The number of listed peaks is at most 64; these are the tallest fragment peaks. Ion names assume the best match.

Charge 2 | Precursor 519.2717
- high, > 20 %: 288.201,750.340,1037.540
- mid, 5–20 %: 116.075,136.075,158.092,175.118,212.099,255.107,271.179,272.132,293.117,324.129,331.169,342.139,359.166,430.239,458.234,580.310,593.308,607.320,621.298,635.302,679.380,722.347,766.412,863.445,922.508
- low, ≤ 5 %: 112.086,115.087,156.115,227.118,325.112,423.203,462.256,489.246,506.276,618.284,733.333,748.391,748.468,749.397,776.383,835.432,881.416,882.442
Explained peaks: 175.118 = y1 +R, 288.201 = y2 +L, 580.310 = y4 +YE, 679.380 = y5 +V, 766.412 = y6 +S, 922.508 = y7 +R, 272.132 = b2 +DR, 359.166 = b3 +S, 458.234 = b4 +V, 621.298 = b5 +Y, 750.340 = b6 +E, 158.092 = y1-NH3, 271.179 = y2-NH3, 748.391 = y6-H2O, 255.107 = b2-NH3, 342.139 = b3-NH3, 331.169 = a3, 430.239 = a4, 722.347 = a6, 1037.540 = precursor, 112.086 = Imm-R-NH3, 136.075 = Imm-Y
Proposed peptide: DRSVYELR
Probability correct: 0.99
Mods: none
Intensity explained: 76%
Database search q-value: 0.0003

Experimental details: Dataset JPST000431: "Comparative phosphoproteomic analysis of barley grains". Enzyme used for proteolysis: trypsin. Spectra from TripleTOF 5600.